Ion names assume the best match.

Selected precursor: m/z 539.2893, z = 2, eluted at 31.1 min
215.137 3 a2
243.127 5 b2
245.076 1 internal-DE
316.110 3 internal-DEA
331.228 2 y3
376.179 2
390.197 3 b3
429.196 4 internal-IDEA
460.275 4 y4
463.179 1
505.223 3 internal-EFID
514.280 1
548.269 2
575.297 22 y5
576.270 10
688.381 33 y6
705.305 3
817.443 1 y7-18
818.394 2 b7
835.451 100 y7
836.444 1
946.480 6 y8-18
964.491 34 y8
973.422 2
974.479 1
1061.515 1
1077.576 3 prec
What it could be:
* LEFIDEAIK 99%
PTMs: none
Calculated monoisotopic mass: 1076.5754 Da
Mass error: -10.5 ppm
Explained intensity: 90%
Backbone bonds with an ion: 7 of 8
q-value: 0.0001
Protein match: Elongation factor 1-gamma (PDIGIT_LOCUS9541, A0A9W4XWR3)
Protein positions: 109-117
Neutral mass: 1076.564 Da

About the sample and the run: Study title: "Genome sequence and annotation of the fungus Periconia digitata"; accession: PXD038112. The sample originates from Periconia digitata. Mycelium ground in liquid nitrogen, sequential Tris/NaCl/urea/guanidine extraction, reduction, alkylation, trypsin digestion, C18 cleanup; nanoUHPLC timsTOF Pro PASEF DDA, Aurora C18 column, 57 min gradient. The sample was digested using trypsin. Instrument = timsTOF Pro.